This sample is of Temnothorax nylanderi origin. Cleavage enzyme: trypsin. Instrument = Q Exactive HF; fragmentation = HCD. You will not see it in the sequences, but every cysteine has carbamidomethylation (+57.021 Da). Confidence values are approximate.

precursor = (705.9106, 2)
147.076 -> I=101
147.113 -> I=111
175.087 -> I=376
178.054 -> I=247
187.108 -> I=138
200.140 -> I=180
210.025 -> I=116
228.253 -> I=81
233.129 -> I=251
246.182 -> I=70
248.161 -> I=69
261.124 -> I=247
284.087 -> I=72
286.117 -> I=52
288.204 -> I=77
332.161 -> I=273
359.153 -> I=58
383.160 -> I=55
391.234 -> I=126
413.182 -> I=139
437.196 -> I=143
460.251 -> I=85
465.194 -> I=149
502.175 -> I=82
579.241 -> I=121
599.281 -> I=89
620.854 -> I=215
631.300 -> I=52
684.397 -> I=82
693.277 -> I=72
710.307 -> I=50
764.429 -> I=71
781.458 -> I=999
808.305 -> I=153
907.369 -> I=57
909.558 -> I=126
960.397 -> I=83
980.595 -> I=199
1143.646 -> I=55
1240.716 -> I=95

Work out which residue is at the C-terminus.
Arginine, i.e. R.

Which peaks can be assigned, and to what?
288.204: y2, 332.161: PYA internal, 391.234: y7++, 620.854: y11++, 684.397: y6, 764.429: y7-NH3, 781.458: y7, 909.558: y8, 980.595: y9, 1143.646: y10, 1240.716: y11

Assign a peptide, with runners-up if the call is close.
GIPYAKPPIGELR 99%

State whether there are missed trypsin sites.
None.

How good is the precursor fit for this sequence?
The mass error is +2.5 ppm, as the calculated m/z is 705.9088.

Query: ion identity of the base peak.
You are looking at y7 at m/z 781.458, which corresponds to the last 7 residues (PPIGELR), charge 1+.

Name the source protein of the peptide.
Carboxylic ester hydrolase (LOC112464691, A0A6J1QY14, Temnothorax curvispinosus), residues 33 to 45 (other genes whose proteins hold it: 10).